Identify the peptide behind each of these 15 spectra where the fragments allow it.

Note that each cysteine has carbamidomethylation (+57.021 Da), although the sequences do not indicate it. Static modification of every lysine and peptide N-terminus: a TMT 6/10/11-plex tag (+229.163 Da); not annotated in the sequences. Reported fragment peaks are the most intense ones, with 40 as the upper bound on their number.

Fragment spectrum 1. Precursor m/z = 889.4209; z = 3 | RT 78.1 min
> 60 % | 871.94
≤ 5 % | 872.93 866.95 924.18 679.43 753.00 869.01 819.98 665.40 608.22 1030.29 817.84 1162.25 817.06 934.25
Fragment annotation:
679.43 → b9^2
753.00 → b10^2 +F
866.95 → b12^2 +EV
924.18 → b13^2 +N
Top candidate: FACQWLNAHFEVNPDCSVSR (0.90)
Formula: C114[13C]4H173N32[15N]O34S2
Protein match: AT-rich interactive domain-containing protein 2 (Arid2, E9Q7E2)
Protein positions: 523-542
Taxon: Mus musculus
Observed mass: 2665.241 Da

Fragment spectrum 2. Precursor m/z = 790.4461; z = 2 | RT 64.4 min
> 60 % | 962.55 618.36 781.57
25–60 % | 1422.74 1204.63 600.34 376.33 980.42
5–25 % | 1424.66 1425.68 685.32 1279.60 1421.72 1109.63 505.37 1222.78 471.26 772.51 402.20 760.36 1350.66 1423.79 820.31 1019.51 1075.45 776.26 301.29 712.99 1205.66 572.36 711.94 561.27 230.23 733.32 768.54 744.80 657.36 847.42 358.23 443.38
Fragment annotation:
376.33 → y1 +K
1279.60 → y9
301.29 → b1 +A
1204.63 → b9
358.23 → y1-18
657.36 → b4-18
561.27 → y3 or b3
1019.51 → y7 or b7
781.57 → parent-18^2
1205.66 → b9 iso1
Top candidate: AFLNESQANK (0.75)
Observed mass: 1578.878 Da

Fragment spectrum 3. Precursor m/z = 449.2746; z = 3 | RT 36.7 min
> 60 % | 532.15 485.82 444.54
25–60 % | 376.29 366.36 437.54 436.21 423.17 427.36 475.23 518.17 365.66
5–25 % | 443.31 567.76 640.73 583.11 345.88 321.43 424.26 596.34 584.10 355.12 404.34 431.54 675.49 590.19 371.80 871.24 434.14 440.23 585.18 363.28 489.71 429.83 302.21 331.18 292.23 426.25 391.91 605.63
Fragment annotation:
376.29 → y1 +K
475.23 → y2 +V
302.21 → y3^2 +Q
345.88 → y4^2 +S
440.23 → b2 +PL
436.21 → b6^2
485.82 → b7^2 +V
363.28 → b5-18^2
427.36 → b6-18^2
443.31 → parent-18^3
Top candidate: PLESSQVK (0.90)
Formula: C54[13C]8H106N12[15N]2O18
Observed mass: 1344.802 Da

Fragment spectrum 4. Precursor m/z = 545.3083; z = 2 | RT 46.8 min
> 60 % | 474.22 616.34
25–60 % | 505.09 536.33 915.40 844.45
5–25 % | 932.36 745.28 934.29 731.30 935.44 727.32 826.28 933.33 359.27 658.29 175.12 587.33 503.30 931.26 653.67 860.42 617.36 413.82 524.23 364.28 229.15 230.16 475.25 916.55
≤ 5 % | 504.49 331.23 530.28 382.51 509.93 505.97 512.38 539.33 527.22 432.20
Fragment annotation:
175.12 → y1 +R
432.20 → y4 +SVA
503.30 → y5 +A
616.34 → y6 +I
731.30 → y7 +D
359.27 → b1 +E
474.22 → b2 +D
587.33 → b3 +I
658.29 → b4 +A
745.28 → b5 +S
844.45 → b6 +V
915.40 → b7 +A
229.15 → y2-17
727.32 → b5-18
331.23 → a1
536.33 → parent-18^2
475.25 → b2 iso1
504.49 → y5 iso1
617.36 → y6 iso1
916.55 → b7 iso1
Top candidate: EDIASVAR (0.99)
Formula: C43[13C]4H81N12[15N]O16
Protein match: Dihydroorotate dehydrogenase (quinone), mitochondrial (Dhodh, O35435)
Protein positions: 265-272
Taxon: Mus musculus
Observed mass: 1088.602 Da

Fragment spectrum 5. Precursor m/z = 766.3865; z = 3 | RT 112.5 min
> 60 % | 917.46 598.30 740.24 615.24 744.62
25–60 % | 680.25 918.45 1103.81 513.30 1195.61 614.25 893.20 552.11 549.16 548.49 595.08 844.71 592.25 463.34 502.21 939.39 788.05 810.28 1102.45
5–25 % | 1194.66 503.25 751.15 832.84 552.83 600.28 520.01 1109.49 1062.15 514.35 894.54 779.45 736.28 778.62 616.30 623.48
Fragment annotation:
463.34 → y3 +QCR
592.25 → y4 +E
810.28 → y6 +SM
939.39 → y7 +E
1109.49 → y9 +GI
595.08 → b8^2
623.48 → b9^2 +G
680.25 → b10^2 +I
744.62 → b11^2 +E
788.05 → b12^2 +S
1062.15 → b16^2
844.71 → b13-18^2
Top candidate: LLQFQDLTGIESMEQCR (0.90)
Formula: C95[13C]4H162N25[15N]O32S2
Protein match: FAS-associated factor 2 (Faf2, Q3TDN2)
Protein positions: 17-33
Taxon: Mus musculus
Observed mass: 2296.138 Da

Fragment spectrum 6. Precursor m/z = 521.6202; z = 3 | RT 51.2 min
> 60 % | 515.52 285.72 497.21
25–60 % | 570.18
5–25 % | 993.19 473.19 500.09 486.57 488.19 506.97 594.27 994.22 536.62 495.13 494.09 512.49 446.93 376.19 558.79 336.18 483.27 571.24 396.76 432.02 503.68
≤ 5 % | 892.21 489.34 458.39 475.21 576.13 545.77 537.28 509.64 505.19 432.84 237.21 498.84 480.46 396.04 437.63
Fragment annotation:
376.19 → y1 +K
473.19 → y2 +P
237.21 → y2^2
570.18 → y3 +P
285.72 → y3^2
336.18 → y4^2 +T
892.21 → b6
993.19 → b7 +T
497.21 → b7^2
545.77 → b8^2 +P
594.27 → b9^2 +P
488.19 → b7-18^2
536.62 → b8-18^2
494.09 → a2
515.52 → parent-18^3
571.24 → y3 iso1
994.22 → b7 iso1
Top candidate: EYPGSETPPK (0.90)
Formula: C65[13C]8H113N13[15N]2O22
Observed mass: 1561.839 Da

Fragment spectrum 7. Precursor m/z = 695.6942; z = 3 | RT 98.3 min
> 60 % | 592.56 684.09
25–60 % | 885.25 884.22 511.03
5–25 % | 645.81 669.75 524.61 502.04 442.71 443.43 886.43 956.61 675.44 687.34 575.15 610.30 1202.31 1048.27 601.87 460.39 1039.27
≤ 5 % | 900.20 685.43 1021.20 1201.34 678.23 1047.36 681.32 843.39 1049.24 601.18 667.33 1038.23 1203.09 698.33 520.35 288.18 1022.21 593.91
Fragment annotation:
288.18 → y2 +LR
884.22 → y7
442.71 → y7^2
1047.36 → y8 +Y
524.61 → y8^2
511.03 → b7-18^2
592.56 → b8-18^2
Top candidate: YIQDSTTYPEQELLR (0.90)
Formula: C90[13C]4H146N21[15N]O31
Protein match: Small G protein signaling modulator 1 (Sgsm1, Q8BPQ7)
Protein positions: 542-556
Taxon: Mus musculus
Observed mass: 2084.061 Da

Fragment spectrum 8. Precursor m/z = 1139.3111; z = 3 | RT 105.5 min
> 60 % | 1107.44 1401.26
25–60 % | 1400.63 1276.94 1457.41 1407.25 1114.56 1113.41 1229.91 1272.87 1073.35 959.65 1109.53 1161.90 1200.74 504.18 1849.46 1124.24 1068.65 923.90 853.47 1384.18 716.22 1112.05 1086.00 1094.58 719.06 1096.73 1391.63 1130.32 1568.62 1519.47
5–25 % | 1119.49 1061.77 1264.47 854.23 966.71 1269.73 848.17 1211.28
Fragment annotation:
504.18 → y2 +QK
716.22 → y4 +LV
853.47 → y5 +H
966.71 → y6 +L
1073.35 → y18^2
1113.41 → b11
1200.74 → b12 +S
1400.63 → b14 +AE
1568.62 → b16 +PA
1407.25 → b28^2
1061.77 → y7-18
1391.63 → y26-17^2 or y26-18^2
Top candidate: GGVSSPSGALASAEPAPASVTLAELLHLVQK (0.90)
Formula: C146[13C]8H257N37[15N]2O47
Protein match: Peroxisomal biogenesis factor 39 (Pex39, Q9D727)
Protein positions: 11-41
Taxon: Mus musculus
Observed mass: 3414.911 Da

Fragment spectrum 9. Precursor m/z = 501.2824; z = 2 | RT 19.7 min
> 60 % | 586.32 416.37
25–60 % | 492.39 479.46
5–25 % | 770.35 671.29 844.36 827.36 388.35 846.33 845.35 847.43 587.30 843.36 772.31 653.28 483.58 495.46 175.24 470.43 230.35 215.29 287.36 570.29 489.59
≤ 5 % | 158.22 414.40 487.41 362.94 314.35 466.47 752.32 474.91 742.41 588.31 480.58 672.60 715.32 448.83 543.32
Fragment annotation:
175.24 → y1 +R
586.32 → y6
715.32 → y7 +E
287.36 → b1 +G
416.37 → b2 +E
570.29 → b4 +PG
671.29 → b5 +T
770.35 → b6 +V
827.36 → b7 +G
158.22 → y1-17
495.46 → b3-18
653.28 → b5-18
752.32 → b6-18
388.35 → a2
742.41 → a6
492.39 → parent-18^2
587.30 → y6 iso1
Top candidate: GEPGTVGR (0.99)
Formula: C39[13C]4H73N12[15N]O14
Protein match: G protein-regulated inducer of neurite outgrowth 1 (Gprin1, Q3UNH4)
Protein positions: 146-153
Taxon: Mus musculus
Observed mass: 1000.550 Da

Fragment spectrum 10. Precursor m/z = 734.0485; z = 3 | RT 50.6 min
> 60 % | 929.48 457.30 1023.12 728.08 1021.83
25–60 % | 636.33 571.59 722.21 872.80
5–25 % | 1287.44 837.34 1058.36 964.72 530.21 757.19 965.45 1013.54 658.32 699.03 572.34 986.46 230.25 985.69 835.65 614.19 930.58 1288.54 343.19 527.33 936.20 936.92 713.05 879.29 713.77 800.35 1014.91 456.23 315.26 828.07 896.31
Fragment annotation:
530.21 → y6
658.32 → y7 +Q
757.19 → y8 +V
457.30 → y9^2 +R
571.59 → y11^2 +ND
636.33 → y12^2 +E
837.34 → y15^2 +SWE
872.80 → y16^2 +A
929.48 → y17^2 +L
343.19 → b1 +I
456.23 → b2 +L
527.33 → b3 +A
614.19 → b4 +S
800.35 → b5 +W
1058.36 → b7 +EE
1287.44 → b9 +ND
722.21 → b10^2 +R
835.65 → b12^2 +VQ
879.29 → b13^2 +S
936.20 → b15^2 +GG
964.72 → b16^2 +G
1013.54 → b17^2 +P
896.31 → y9-17
828.07 → y15-18^2
713.05 → b10-18^2
315.26 → a1
728.08 → parent-18^3
1288.54 → b9 iso1
Top candidate: ILASWEENDRVQSGGGPR (0.99)
Formula: C91[13C]4H151N28[15N]O31
Protein match: Serine/threonine-protein phosphatase 6 regulatory subunit 1 (Ppp6r1, Q7TSI3)
Protein positions: 443-460
Taxon: Mus musculus
Observed mass: 2199.124 Da

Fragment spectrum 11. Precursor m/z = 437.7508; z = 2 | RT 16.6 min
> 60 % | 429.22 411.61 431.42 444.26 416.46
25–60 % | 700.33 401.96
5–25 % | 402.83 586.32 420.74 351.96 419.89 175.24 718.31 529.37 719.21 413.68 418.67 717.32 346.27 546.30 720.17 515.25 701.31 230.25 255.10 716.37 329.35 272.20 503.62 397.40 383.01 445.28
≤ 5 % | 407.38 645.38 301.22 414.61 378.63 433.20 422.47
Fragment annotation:
175.24 → y1 +R
272.20 → y2 +P
329.35 → y3 +G
416.46 → y4 +S
301.22 → b1 +A
546.30 → b4 +ASS
700.33 → b6 +GP
255.10 → y2-17
431.42 → a3
429.22 → parent-18^2
701.31 → b6 iso1
Top candidate: AASSGPR (0.75); AAGVGDR (0.15)
Observed mass: 873.487 Da

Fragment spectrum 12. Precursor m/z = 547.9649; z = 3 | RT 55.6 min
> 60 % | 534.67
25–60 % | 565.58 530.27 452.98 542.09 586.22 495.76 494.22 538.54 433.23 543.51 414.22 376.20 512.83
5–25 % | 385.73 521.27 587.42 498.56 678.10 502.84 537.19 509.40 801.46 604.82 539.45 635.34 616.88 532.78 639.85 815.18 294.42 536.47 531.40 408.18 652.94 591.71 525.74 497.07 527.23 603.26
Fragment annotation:
494.22 → y4
408.18 → y7^2 +YSA
521.27 → y9^2 +LI
495.76 → b6^2
603.26 → b9^2 +SAG
652.94 → b10^2 +V
530.27 → b7-18^2
542.09 → parent-18^3
Top candidate: DQQLIYSAGVYR (0.90)
Formula: C71[13C]4H117N18[15N]O22
Protein match: Anaphase-promoting complex subunit 2 (Anapc2, Q8BZQ7)
Protein positions: 820-831
Taxon: Mus musculus
Observed mass: 1640.873 Da

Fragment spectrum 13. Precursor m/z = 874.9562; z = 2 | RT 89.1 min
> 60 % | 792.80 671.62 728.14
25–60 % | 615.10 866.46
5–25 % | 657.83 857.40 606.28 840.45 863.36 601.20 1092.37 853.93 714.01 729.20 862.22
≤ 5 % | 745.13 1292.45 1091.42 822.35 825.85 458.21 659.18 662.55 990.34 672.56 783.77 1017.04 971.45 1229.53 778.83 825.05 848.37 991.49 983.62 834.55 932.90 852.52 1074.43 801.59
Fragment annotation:
458.21 → b2 +LD
990.34 → b7
1091.42 → b8 +T
615.10 → b9^2 +H
671.62 → b10^2 +L
728.14 → b11^2 +I
792.80 → b12^2 +E
1074.43 → b8-17
606.28 → b9-17^2 or b9-18^2
991.49 → b7 iso1
Top candidate: LDTNGPYTHLIEF (0.80)
Observed mass: 1747.898 Da

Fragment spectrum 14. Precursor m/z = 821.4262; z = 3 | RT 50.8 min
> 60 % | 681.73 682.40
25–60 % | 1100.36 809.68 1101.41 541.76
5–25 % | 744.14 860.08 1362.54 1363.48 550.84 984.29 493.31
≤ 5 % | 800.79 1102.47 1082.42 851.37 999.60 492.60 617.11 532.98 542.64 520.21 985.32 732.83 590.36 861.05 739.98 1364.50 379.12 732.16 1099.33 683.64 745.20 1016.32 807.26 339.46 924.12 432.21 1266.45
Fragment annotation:
617.11 → y6
984.29 → y11
492.60 → y11^2
1362.54 → y15
681.73 → y15^2
732.16 → y16^2 +T
860.08 → y19^2 +PGT
744.14 → b6
1100.36 → b10
739.98 → b14^2
1082.42 → b10-18
541.76 → b10-18^2
745.20 → b6 iso1
985.32 → y11 iso1
1101.41 → b10 iso1
1363.48 → y15 iso1
Top candidate: ASPTGTPGTTPPPSPGGGVGGAAWR (0.90)
Formula: C105[13C]4H169N30[15N]O34
Protein match: Serine/threonine-protein kinase BRSK1 (Brsk1, Q5RJI5)
Protein positions: 526-550
Taxon: Mus musculus
Observed mass: 2461.257 Da

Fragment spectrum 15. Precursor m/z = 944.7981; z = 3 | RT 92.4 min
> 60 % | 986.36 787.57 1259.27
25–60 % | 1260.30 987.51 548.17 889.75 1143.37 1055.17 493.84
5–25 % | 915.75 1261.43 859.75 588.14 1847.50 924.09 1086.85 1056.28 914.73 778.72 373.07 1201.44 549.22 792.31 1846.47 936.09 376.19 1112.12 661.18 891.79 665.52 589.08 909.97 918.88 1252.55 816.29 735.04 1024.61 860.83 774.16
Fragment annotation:
376.19 → y1 +K
548.17 → y3 +GD
661.18 → y4 +I
774.16 → y5 +L
986.36 → y7 +PD
493.84 → y7^2
1201.44 → y9 +SQ
665.52 → y10^2 +Q
787.57 → y12^2 +PF
889.75 → y14^2 +GF
1024.61 → y17^2 +DGV
1055.17 → b7
1112.12 → b8 +G
1259.27 → b9 +F
816.29 → b12^2 +PFQ
859.75 → b13^2 +S
1846.47 → b14 +Q
924.09 → b14^2
1086.85 → b17^2 +PDL
1143.37 → b18^2 +I
914.73 → b14-18^2
778.72 → y12-17^2 or y12-18^2
549.22 → y3 iso1
987.51 → y7 iso1
1056.28 → b7 iso1
1260.30 → b9 iso1
Top candidate: EM(ox)YDDGVGFPFQSQPDLIGDK (0.99)
Formula: C121[13C]8H192N26[15N]2O41S
Protein match: Protein O-GlcNAcase (Oga, Q9EQQ9)
Protein positions: 734-754
Taxon: Mus musculus
Observed mass: 2831.372 Da

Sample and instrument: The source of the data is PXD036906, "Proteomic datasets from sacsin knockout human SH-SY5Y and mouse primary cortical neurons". The sample analysed here came from Mus musculus. Protein digestion was performed with trypsin. Fragmentation type: CID. Fragments were measured at unit resolution, so match them within 0.5 m/z.